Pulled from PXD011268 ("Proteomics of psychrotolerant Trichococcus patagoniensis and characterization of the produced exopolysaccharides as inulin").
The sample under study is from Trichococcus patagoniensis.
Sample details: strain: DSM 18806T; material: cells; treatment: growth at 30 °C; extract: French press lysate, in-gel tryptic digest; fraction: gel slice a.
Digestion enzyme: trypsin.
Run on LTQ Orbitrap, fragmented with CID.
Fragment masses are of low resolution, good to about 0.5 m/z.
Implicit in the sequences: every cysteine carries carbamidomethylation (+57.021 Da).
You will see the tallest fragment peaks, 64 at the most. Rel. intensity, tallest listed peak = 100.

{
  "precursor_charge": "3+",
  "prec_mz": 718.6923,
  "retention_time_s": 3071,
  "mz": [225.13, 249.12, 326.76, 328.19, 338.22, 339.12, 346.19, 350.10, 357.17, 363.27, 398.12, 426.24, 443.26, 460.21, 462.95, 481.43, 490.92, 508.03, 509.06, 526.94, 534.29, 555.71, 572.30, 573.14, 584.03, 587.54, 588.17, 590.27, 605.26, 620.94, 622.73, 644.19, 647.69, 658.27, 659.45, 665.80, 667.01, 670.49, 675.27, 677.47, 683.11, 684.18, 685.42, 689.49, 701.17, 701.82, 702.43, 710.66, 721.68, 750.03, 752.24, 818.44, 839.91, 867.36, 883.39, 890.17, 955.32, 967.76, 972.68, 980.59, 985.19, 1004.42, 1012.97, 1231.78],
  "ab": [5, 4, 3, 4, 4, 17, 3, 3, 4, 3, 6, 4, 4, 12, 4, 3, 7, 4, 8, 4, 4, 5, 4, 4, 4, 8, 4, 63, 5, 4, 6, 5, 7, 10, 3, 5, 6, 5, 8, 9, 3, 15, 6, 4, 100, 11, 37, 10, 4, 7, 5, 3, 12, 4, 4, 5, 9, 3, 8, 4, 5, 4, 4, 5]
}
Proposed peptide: NKQLAM(+15.99)LDMILDFETEAR - moderate; NKQLAMLDM(+15.99)ILDFETEAR - very low
Taxon: Trichococcus patagoniensis
Labelled peaks under the best match: y(5) = 605.26 | y(6) = 752.24 | y(7) = 867.36 | y(8) = 980.59 | y(11)^2+ = 670.49 | b(6) = 702.43 | b(12)^2+ = 701.82 | b(14)^2+ = 839.91 | b(16)^2+ = 955.32 | y(3)-18 = 357.17 | b(2)-18 = 225.13 | b(6)-18 = 684.18